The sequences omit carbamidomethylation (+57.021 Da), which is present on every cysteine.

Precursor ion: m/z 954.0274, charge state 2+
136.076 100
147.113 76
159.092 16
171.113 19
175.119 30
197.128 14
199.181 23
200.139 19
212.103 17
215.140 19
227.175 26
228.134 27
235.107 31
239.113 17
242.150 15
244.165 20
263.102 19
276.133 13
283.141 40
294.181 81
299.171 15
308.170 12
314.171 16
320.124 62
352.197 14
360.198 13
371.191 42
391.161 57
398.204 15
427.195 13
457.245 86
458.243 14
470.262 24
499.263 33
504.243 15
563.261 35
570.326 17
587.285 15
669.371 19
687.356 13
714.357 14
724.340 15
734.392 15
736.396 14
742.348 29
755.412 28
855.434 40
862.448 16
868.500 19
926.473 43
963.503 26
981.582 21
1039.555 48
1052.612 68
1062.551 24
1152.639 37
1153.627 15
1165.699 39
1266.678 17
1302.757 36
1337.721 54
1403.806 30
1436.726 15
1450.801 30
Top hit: DFGALTHLALINAIYFK
P(correct): 0.99
Modifications: none
Calculated mass: 1906.0353 Da
Precursor error: +2.6 ppm
Intensity explained: 73%
Source protein: Serpin family I member 1 (SERPINI1, H0ZLE4)
Position in protein: 189-205
Organism: Taeniopygia guttata
Precursor neutral mass: 1906.040 Da
Stretches of unproven order: D1-F2
Fragment ions: 147.113 [y1] | 294.181 [y2] | 457.245 [y3] | 570.326 [y4] | 755.412 [y6] | 868.500 [y7] | 981.582 [y8] | 1052.612 [y9] | 1165.699 [y10] | 1302.757 [y11] | 1403.806 [y12] | 263.102 [b2] | 320.124 [b3] | 391.161 [b4] | 504.243 [b5] | 742.348 [b7] | 855.434 [b8] | 926.473 [b9] | 1039.555 [b10] | 1152.639 [b11] | 1266.678 [b12] | 1337.721 [b13] | 669.371 [b13++] | 1450.801 [b14] | 587.285 [b6-H2O] | 724.340 [b7-H2O] | 235.107 [a2] | 714.357 [a7] | 197.128 [int(LT-H2O)] | 199.181 [int(LI-CO)] | 200.139 [int(IN-CO)] | 215.140 [int(LT)] | 227.175 [int(LI)] | 228.134 [int(IN)] | 239.113 [int(TH)] | 242.150 [int(GAL)] | 276.133 [int(FGA)] | 299.171 [int(INA)] | 352.197 [int(LTH)] | 136.076 [imm Y]

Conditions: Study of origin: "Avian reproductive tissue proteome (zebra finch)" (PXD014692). Sample species: Taeniopygia guttata. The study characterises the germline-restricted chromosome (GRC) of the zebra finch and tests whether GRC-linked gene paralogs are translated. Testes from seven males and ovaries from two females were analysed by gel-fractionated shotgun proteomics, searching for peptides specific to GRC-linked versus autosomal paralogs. Cleavage enzyme: trypsin. The instrument in this experiment was Q Exactive; ions were fragmented by HCD.